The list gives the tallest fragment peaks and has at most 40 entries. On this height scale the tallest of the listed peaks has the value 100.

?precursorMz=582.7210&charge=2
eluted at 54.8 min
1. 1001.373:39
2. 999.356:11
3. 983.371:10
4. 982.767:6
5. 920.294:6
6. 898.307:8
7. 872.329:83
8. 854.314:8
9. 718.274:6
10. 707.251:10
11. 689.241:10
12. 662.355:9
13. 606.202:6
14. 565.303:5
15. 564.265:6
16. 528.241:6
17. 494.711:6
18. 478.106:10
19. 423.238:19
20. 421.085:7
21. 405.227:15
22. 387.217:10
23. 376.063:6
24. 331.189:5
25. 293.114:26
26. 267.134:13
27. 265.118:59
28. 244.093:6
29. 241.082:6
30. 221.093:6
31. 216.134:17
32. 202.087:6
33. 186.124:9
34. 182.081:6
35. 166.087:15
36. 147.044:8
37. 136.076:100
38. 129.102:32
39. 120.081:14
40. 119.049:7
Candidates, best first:
- YECDLCGNTF (good, 90%)
Formula: C49H69N11O18S2
Matched intensity: 59%
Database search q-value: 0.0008
Protein: Zinc finger imprinted 3 (ZIM3, Q96PE6)
Residues: 363-372
Residues the ladder does not order: C3-N8
Peak annotations:
1. 1001.373:39 y9
2. 999.356:11 b9
3. 983.371:10 ?
4. 982.767:6 ?
5. 920.294:6 ?
6. 898.307:8 b8
7. 872.329:83 y8
8. 854.314:8 y8-H2O
9. 718.274:6 ?
10. 707.251:10 ?
11. 689.241:10 ?
12. 662.355:9 ?
13. 606.202:6 ?
14. 565.303:5 ?
15. 564.265:6 ?
16. 528.241:6 ?
17. 494.711:6 ?
18. 478.106:10 ?
19. 423.238:19 ?
20. 421.085:7 ?
21. 405.227:15 ?
22. 387.217:10 ?
23. 376.063:6 ?
24. 331.189:5 ?
25. 293.114:26 b2
26. 267.134:13 y2
27. 265.118:59 a2
28. 244.093:6 ?
29. 241.082:6 ?
30. 221.093:6 ?
31. 216.134:17 ?
32. 202.087:6 ?
33. 186.124:9 ?
34. 182.081:6 ?
35. 166.087:15 y1
36. 147.044:8 ?
37. 136.076:100 imm(Y)
38. 129.102:32 ?
39. 120.081:14 imm(F)
40. 119.049:7 ?

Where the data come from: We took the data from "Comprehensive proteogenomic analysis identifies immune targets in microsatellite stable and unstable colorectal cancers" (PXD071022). Source species: Homo sapiens. Sample conditions: material: primary tumor tissue (sigmoid colon); clinical group: colon adenocarcinoma; extract: HLA class I peptides (W6/32 immunoprecipitation). Digestion protocol: none (no protease). The experiment used Orbitrap Ascend as its mass spectrometer.